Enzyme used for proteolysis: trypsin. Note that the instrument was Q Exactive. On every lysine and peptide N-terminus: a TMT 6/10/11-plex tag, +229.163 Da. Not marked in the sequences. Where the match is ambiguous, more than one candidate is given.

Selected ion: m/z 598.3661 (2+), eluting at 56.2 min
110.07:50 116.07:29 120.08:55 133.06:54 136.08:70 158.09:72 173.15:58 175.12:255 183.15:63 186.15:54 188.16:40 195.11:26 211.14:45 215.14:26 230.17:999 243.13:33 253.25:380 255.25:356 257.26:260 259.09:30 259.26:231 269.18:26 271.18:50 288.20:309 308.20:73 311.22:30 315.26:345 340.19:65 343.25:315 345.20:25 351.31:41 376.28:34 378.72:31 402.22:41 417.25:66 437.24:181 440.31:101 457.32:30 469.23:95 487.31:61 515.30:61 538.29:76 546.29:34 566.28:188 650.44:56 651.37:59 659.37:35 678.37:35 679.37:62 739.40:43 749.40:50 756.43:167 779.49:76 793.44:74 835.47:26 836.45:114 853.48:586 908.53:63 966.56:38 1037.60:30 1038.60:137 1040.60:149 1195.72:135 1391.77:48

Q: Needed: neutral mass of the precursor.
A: The expression (m/z − 1.00728) × 2 evaluates to 1194.718 Da.

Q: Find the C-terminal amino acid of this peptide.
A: Arginine (R)

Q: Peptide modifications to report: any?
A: None to report.

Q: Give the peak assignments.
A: 158.09: y1-NH3, 175.12: y1, 230.17: whole tag, 271.18: y2-NH3, 288.20: y2, 308.20: int(PPL), 315.26: a1, 340.19: int(PLE), 343.25: b1, 378.72: y6 2+, 417.25: y3, 437.24: int(PPLE), 440.31: b2, 469.23: int(PLEE), 546.29: y4, 566.28: int(PPLEE), 650.44: b4, 659.37: y5, 679.37: int(PPLEEI), 739.40: y6-NH3, 756.43: y6, 779.49: b5, 835.47: y7-H2O, 836.45: y7-NH3, 853.48: y7, 908.53: b6, 1195.72: precursor

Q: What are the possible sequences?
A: LPPLEEIR 0.99

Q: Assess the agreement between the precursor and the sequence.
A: Since the calculated m/z is 598.3660, the error works out to +0.1 ppm.

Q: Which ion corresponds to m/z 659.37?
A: It is y5 at m/z 659.37: the last 5 residues (LEEIR), charge 1+.

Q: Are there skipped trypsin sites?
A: Count: 0.

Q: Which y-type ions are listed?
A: y1, y2, y3, y4, y5, y6 and y7.